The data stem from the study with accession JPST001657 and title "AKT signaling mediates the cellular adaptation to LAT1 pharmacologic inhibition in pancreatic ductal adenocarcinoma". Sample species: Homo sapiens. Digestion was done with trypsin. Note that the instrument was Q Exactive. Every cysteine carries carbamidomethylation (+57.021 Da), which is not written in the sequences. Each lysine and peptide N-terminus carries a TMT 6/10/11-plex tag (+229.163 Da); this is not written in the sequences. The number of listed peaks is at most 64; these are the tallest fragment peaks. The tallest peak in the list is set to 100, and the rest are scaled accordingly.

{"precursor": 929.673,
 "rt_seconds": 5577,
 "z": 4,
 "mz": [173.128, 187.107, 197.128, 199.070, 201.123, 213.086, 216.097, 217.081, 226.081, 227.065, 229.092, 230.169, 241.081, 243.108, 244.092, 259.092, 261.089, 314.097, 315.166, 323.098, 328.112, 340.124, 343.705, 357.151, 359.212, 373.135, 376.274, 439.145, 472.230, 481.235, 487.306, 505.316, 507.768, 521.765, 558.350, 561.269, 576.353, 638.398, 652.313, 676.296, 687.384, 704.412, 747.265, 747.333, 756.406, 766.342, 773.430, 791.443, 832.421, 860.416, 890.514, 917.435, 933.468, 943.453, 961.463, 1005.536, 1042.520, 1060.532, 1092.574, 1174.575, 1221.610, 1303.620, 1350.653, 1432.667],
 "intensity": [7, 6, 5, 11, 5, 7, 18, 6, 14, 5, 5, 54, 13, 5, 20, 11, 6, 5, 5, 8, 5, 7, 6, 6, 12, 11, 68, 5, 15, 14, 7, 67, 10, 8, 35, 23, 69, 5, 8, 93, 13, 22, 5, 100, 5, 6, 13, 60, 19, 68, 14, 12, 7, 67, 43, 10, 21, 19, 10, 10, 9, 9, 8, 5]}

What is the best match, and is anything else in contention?
ESDDALTVNEETSEENNQMEESDVSQAEK (confidence 0.99)

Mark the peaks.
173.128 = int TV-CO, 187.107 = int VS, 199.070 = int SE-H2O, 201.123 = int TV, 216.097 = int SQ, 217.081 = int SE, 226.081 = int NE-H2O, 229.092 = int NN, 230.169 = tag ion, 241.081 = int EE-H2O, 243.108 = int NQ, 244.092 = int NE, 259.092 = int EE, 261.089 = int ME, 315.166 = int TVN, 343.705 = y4-H2O(2+), 357.151 = int NNQ, 359.212 = b1, 373.135 = int NEE, 376.274 = y1, 487.306 = y2-H2O, 505.316 = y2, 561.269 = b3, 576.353 = y3, 676.296 = b4, 687.384 = y4-NH3, 704.412 = y4, 747.333 = b5, 773.430 = y5-H2O, 791.443 = y5, 832.421 = a6, 860.416 = b6, 890.514 = y6, 933.468 = a7, 943.453 = b7-H2O, 961.463 = b7, 1005.536 = y7, 1042.520 = b8-H2O, 1060.532 = b8, 1092.574 = y8, 1174.575 = b9, 1221.610 = y9, 1303.620 = b10, 1350.653 = y10, 1432.667 = b11

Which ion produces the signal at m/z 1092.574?
That peak, m/z 1092.574, is y8: the last 8 residues (SDVSQAEK), charge 1+.